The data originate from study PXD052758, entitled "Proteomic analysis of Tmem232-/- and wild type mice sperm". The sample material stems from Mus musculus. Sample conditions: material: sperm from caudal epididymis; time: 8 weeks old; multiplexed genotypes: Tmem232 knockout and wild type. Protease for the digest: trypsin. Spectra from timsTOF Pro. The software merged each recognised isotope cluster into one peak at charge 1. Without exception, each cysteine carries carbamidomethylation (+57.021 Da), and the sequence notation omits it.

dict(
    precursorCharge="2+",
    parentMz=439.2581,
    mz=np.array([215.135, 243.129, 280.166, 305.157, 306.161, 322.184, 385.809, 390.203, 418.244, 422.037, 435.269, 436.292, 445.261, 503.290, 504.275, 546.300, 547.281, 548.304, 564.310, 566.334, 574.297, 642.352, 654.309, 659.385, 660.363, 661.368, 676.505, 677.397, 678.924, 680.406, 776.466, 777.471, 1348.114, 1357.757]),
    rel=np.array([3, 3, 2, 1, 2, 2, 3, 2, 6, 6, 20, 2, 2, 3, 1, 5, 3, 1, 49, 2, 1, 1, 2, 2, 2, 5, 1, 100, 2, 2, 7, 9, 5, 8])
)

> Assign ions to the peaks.
y2-NH3 305.157; y2 322.184; internal-ELF 390.203; y3-NH3 418.244; y3 435.269; y4-H2O 546.300; y4-NH3 547.281; y4 564.310; y5-H2O 659.385; y5-NH3 660.363; y5 677.397; y6 776.466

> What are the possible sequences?
TVLELFR
Est. probability: 99%
Alternative assignments: nothing close

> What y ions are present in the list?
y2, y3, y4, y5 and y6.

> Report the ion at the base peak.
m/z 677.397 is assigned as y5, that is, the last 5 residues (LELFR), charge 1+.

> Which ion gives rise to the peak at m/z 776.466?
m/z 776.466 is due to y6, that is, the last 6 residues (VLELFR), charge 1+.

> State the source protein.
Solute carrier family 2, facilitated glucose transporter member 3 (Slc2a3, P32037), residues 256 to 262.